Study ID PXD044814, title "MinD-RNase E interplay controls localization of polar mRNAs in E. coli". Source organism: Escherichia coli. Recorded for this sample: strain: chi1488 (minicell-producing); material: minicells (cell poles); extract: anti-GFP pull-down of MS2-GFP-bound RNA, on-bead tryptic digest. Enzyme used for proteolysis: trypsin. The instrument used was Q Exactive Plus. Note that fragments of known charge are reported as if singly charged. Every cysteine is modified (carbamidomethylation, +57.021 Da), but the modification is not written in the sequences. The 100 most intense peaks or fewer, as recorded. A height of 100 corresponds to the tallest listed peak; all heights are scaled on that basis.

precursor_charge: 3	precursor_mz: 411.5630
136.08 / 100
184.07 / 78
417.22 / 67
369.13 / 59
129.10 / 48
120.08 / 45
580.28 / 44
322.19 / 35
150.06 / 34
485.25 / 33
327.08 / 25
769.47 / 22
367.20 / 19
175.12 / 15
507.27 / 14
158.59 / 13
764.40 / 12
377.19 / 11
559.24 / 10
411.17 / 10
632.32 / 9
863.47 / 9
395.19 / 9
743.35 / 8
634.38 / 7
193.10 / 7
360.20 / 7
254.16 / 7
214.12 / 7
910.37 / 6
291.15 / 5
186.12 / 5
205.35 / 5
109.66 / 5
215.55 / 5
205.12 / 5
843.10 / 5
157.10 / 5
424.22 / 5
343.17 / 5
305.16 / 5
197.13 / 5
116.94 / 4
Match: GVNVVALYGGQR
Posterior probability: 99%
Also possible: none close
PTMs: none
Monoisotopic mass: 1231.6673 Da
Error: -0.1 ppm
Matched intensity: 37%
Source protein: ATP-dependent RNA helicase DeaD (deaD, Q8XA87)
Residues: 103-114
Species: Escherichia coli
Residues whose order the peaks leave open: G1-V2, N3-V4, A6-L7, G10-Q11
Annotation: Imm-Y = 136.08, y4 = 417.22, a2 = 129.10, y5 = 580.28, y1 = 175.12, y7 = 764.40, y8 = 863.47, y3 = 360.20, b2 = 157.10, y3-NH3 = 343.17